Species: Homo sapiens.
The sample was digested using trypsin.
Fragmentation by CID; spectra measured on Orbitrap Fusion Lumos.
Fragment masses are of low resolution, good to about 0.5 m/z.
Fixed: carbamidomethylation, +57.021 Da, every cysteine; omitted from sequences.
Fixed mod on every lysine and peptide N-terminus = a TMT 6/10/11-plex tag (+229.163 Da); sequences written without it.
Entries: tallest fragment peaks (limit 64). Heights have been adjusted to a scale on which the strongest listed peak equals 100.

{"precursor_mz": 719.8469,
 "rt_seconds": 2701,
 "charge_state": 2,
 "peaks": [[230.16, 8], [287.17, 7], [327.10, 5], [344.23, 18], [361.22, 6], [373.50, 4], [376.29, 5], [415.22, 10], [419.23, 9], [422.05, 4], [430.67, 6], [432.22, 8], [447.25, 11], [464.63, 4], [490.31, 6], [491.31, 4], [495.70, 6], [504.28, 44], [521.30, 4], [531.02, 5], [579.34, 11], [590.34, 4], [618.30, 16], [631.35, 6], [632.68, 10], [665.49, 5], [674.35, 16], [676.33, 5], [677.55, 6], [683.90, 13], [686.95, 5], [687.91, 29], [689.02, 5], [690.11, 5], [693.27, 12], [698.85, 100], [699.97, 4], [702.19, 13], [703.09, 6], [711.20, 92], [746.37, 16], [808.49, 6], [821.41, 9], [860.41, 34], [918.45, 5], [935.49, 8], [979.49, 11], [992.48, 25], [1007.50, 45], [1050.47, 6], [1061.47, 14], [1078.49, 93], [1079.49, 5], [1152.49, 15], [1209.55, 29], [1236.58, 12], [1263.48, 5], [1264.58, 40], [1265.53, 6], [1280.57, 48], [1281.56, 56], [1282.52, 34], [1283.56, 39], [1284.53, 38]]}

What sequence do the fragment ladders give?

A precursor at m/z 719.8469 with charge 2+ means a neutral mass of 1437.679 Da.

From a start of water plus a proton (19.018), the y ions read from the C-terminal end:
y2 361.22: +342.20 = a gap that could be R + W
y3 432.22: +71.00 = A
y4 579.34: +147.12 = F
y5 693.27: +113.93 = N
y6 821.41: +128.14 = Q
y7 935.49: +114.08 = N
y8 992.48: +56.99 = G
y9 1152.49: +160.01 = C(+57.02)
Step from the final y ion to the whole peptide (MH+): 286.20 = G with the terminal +229.16

The b-ion series, read from the N-terminus, with a start of 1.007 (one proton):
b1 287.17: +286.16 = G with the terminal +229.16
b2 447.25: +160.08 = C(+57.02)
b3 504.28: +57.03 = G
b4 618.30: +114.02 = N
b5 746.37: +128.07 = Q
b6 860.41: +114.04 = N
b7 1007.50: +147.09 = F
b8 1078.49: +70.99 = A
b9 1264.58: +186.09 = W
The whole peptide (MH+ - H2O) lies 156.10 above the last b ion, matching R

Answer: the peptide is GCGNQNFAWR, with calculated mass 1437.677 Da.

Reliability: high, 99%
Interpreted peaks: y2+ at 361.22, y3+ at 432.22, y4+ at 579.34, y5+ at 693.27, y6+ at 821.41, y7+ at 935.49, y8+ at 992.48, y9+ at 1152.49, b1+ at 287.17, b2+ at 447.25, b3+ at 504.28, b4+ at 618.30, b5+ at 746.37, b6+ at 860.41, b7+ at 1007.50, b8+ at 1078.49, b9+ at 1264.58, y2-NH3+ at 344.23, y3-NH3+ at 415.22, y5-NH3+ at 676.33, y7-NH3+ at 918.45, b8-NH3+ at 1061.47, a2+ at 419.23, a4+ at 590.34, a7+ at 979.49, a8+ at 1050.47, a9+ at 1236.58, p-H2O++ at 711.20, b8+ isotope at 1079.49, b9+ isotope at 1265.53